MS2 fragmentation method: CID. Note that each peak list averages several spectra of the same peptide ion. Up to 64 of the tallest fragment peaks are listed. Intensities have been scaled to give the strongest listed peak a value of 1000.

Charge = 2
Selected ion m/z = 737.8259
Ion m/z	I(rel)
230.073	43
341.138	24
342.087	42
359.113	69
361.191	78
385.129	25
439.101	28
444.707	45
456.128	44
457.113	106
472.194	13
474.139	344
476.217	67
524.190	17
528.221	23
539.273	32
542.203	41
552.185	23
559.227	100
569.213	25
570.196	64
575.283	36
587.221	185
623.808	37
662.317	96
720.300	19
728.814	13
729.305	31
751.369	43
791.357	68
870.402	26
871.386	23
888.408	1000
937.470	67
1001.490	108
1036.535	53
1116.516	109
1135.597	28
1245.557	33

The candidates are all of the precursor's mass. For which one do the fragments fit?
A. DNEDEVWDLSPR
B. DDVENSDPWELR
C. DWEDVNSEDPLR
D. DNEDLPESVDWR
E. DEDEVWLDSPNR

D, DNEDLPESVDWR. Ion matches (b and y): 6 for A, 0 for B, 0 for C, 14 for D and 0 for E.

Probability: 99%
Matched peaks:
361.191	y_2
476.217	y_3
575.283	y_4
662.317	y_5
791.357	y_6
888.408	y_7
444.707	y_7²⁺
1001.490	y_8
1116.516	y_9
1245.557	y_10
230.073	b_2
359.113	b_3
474.139	b_4
587.221	b_5
870.402	y_7-H2O
871.386	y_7-NH3
342.087	b_3-NH3
456.128	b_4-H2O
457.113	b_4-NH3
569.213	b_5-H2O
570.196	b_5-NH3
559.227	a_5
728.814	p-H2O²⁺
729.305	p-NH3²⁺
472.194	internal NEDL
528.221	internal PESVD